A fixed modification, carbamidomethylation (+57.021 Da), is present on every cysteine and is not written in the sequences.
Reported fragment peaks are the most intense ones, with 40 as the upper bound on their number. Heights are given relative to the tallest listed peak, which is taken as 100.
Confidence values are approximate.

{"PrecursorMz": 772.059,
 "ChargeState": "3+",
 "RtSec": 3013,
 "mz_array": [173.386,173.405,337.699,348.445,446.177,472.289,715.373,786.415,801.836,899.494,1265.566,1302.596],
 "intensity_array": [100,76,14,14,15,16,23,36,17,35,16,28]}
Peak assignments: [(472.289, "y4"), (715.373, "y6 +QD"), (786.415, "y7 +A"), (899.494, "y8 +L"), (446.177, "b4"), (1302.596, "b12")]
Proposed peptides:
1) MADQISDAILDEILAQDPISR [90%]
Calculated monoisotopic mass: 2313.1522 Da
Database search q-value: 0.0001
Source protein: S-adenosylmethionine synthase (metK, A0A0D8FST6)
Location: 19-39
Organism: Ferrimicrobium acidiphilum

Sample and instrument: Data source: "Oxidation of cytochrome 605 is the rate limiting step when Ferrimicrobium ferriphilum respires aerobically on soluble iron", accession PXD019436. Sample organism: Ferrimicrobium acidiphilum DSM 19497. Recorded for this sample: run type: fraction series; strain: DSM 19497; material: cells; fraction: basic reverse phase fraction 11. enzyme=trypsin. Peptides were fragmented with HCD and the spectra were recorded on Orbitrap Fusion.